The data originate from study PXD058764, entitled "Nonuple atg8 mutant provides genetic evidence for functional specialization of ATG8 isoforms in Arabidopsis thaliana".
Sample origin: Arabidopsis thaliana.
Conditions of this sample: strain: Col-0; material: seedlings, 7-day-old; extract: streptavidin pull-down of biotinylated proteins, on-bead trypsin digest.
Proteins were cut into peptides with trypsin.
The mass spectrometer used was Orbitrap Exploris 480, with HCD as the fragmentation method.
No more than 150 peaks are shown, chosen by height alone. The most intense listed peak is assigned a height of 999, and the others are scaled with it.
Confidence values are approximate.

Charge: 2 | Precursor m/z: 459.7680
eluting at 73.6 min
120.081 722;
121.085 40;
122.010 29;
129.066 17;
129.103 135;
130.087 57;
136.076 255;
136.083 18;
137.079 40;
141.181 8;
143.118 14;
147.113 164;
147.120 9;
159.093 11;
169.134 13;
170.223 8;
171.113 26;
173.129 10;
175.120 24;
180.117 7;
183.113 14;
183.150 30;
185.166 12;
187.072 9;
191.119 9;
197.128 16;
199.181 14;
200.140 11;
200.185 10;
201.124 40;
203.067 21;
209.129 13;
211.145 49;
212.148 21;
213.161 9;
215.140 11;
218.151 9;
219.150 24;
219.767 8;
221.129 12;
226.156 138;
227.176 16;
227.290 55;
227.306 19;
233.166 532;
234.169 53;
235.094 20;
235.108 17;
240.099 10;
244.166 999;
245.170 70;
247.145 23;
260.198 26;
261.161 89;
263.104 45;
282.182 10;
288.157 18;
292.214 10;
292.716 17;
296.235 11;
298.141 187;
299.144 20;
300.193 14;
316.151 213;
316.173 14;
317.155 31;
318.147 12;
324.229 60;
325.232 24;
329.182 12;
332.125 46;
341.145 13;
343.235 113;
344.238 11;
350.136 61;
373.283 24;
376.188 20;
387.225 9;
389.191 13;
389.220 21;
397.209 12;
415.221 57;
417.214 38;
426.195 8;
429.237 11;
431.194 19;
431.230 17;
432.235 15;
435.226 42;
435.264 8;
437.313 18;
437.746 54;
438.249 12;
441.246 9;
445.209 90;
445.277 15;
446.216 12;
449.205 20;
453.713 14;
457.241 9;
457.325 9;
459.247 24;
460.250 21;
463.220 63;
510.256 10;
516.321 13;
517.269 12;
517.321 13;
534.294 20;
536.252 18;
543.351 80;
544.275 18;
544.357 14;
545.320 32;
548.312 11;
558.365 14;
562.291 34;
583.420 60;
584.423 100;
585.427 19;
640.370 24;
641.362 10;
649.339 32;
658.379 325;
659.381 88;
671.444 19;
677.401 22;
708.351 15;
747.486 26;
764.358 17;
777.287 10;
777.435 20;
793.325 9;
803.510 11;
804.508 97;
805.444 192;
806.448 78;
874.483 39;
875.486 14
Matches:
  LFDSIVPK, 99%
Calculated monoisotopic mass: 917.5222 Da
Bonds covered: 7 of 7
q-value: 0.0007
Measured neutral mass: 917.521 Da
Stretches of unproven order: none
Peak labels: 120.08 immonium F, 121.09 immonium F+i, 129.10 y1-H2O, 130.09 y1-NH3, 147.11 y1, 169.13 internal VP-CO, 173.13 internal SI-CO, 183.11 internal SI-H2O, 185.17 internal IV-CO, 197.13 internal VP, 201.12 internal SI, 203.07 internal DS, 213.16 internal IV, 226.16 y2-H2O, 233.17 a2, 234.17 a2+i, 235.11 internal FD-CO, 244.17 y2, 245.17 y2+i, 261.16 b2, 263.10 internal FD, 282.18 internal SIV-H2O, 298.14 internal DSI-H2O, 299.14 internal DSI-H2O+i, 300.19 internal SIV, 316.15 internal DSI, 317.16 internal DSI+i, 332.13 internal FDS-H2O, 343.24 y3, 344.24 y3+i, 350.14 internal FDS, 376.19 b3, 415.22 internal DSIV, 435.23 a4, 445.21 b4-H2O, 446.22 b4-H2O+i, 463.22 b4, 543.35 y5, 544.36 y5+i, 640.37 y6-H2O, 658.38 y6, 659.38 y6+i, 805.44 y7, 806.45 y7+i